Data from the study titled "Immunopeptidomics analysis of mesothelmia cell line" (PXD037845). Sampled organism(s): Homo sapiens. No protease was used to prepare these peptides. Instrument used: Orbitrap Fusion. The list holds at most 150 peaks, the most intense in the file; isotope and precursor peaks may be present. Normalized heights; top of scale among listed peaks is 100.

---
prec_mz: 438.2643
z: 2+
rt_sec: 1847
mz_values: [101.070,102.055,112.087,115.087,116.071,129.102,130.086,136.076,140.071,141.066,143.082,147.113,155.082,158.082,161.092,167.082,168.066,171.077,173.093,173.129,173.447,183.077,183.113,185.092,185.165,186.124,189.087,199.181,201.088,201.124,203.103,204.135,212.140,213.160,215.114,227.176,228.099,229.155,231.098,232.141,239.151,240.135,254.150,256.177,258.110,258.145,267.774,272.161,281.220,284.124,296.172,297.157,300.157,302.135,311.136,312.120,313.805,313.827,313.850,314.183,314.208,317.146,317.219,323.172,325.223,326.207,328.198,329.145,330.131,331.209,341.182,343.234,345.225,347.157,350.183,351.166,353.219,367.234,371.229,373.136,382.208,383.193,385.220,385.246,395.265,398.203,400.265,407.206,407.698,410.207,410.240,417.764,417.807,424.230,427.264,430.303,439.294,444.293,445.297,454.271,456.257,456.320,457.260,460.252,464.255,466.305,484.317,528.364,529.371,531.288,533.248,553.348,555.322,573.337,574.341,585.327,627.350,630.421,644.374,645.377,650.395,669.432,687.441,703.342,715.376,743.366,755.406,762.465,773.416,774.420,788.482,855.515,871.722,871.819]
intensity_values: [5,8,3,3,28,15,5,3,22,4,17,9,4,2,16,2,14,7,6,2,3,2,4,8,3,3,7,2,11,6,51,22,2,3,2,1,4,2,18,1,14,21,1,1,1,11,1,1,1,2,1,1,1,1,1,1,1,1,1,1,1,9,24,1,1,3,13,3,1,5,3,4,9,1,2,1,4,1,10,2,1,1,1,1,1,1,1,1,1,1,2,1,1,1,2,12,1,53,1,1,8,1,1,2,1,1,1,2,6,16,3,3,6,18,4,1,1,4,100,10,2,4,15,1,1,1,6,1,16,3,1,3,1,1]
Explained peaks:
mz,ion
129.102,y1-H2O+
130.086,y1-NH3+
147.113,y1+
161.092,a2+
171.077,b2-H2O+
186.124,y2-H2O+
189.087,b2+
204.135,y2+
228.099,b3-H2O+
317.219,y3+
329.145,b4-H2O+
347.157,b4+
430.303,y4+
529.371,y5+
630.421,y6+
669.432,y7-H2O+
687.441,y7+
788.482,y8+
Peptide: STGTVILGK
Conf.: very high
Mods: none; Precursor mass error: +1.9 ppm; Explained intensity: 19%; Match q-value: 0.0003; From protein: Zinc finger protein 862 (ZNF862, O60290); Location: 584-592; Organism: Homo sapiens; Observed mass: 874.514 Da